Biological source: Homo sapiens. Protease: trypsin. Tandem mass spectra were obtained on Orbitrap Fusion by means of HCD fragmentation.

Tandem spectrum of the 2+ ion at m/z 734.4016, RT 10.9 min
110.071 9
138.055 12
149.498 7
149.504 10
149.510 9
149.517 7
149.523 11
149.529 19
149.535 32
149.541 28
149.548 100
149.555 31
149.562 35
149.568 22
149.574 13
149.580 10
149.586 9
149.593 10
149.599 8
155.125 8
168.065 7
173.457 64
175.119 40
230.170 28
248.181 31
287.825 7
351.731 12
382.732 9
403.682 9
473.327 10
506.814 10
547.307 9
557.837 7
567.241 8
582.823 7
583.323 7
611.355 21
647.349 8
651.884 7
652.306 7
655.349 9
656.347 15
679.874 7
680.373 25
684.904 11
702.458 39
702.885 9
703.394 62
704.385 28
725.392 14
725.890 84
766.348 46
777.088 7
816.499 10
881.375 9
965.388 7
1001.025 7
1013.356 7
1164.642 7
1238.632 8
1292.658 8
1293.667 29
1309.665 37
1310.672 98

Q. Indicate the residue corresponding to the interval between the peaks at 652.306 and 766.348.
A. gap=114.042; residue=asparagine (N); residue mass=114.043

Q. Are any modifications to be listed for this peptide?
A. Yes. On the peptide: a TMT 6/10/11-plex tag on the N-terminus and a TMT 6/10/11-plex tag on K1.

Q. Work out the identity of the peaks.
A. 175.119 y1 | 230.170 cleaved tag | 547.307 b5++ | 582.823 b6++ | 583.323 b6++ isotope | 647.349 b7++ | 652.306 y5 | 702.458 b2 | 725.392 p-H2O++ | 725.890 p-NH3++ | 766.348 y6 | 816.499 b3 | 881.375 y7 | 1164.642 b6

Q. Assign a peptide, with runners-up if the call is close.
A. (+229.16)-K(+229.16)DNYNAER
Confidence: high
Close rivals: none

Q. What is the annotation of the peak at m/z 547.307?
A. m/z 547.307, ion b5++, the first 5 residues (KDNYN), charge 2+.